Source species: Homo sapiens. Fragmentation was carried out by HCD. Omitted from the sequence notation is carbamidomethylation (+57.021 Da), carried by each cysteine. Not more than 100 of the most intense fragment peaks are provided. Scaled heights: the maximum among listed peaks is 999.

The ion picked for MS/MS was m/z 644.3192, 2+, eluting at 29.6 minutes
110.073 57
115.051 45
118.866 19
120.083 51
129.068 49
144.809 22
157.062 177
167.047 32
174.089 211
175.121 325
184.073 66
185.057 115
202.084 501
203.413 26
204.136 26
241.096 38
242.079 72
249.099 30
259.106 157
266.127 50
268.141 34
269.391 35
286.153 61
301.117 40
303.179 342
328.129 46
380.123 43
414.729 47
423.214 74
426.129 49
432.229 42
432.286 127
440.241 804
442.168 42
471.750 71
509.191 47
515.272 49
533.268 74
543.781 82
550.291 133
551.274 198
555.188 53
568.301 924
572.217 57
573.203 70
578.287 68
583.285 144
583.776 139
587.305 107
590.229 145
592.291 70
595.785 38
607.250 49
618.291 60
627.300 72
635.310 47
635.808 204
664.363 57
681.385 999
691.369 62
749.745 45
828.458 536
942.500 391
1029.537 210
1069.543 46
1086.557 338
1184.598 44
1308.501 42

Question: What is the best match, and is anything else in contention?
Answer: NSGSNFIQHQR [0.99]

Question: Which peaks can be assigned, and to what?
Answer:
H immonium 110.07
F immonium 120.08
a2 174.09
y1 175.12
b2-H2O 184.07
b2-NH3 185.06
b2 202.08
b3-H2O 241.10
b3-NH3 242.08
b3 259.11
int. QH 266.13
y2-NH3 286.15
y2 303.18
b4-H2O 328.13
y6^2 414.73
y3-NH3 423.21
y3 440.24
b5-H2O 442.17
y7^2 471.75
y8^2 515.27
y9^2 543.78
y4-H2O 550.29
y4-NH3 551.27
y4 568.30
y10-H2O^2 578.29
b6-NH3 590.23
b6 607.25
precursor-H2O^2 635.31
precursor-NH3^2 635.81
y5-NH3 664.36
y5 681.39
y6 828.46
y7 942.50
y8 1029.54
y9 1086.56

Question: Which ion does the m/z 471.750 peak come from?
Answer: You are looking at y7^2 at m/z 471.750, which corresponds to the last 7 residues (NFIQHQR), charge 2+.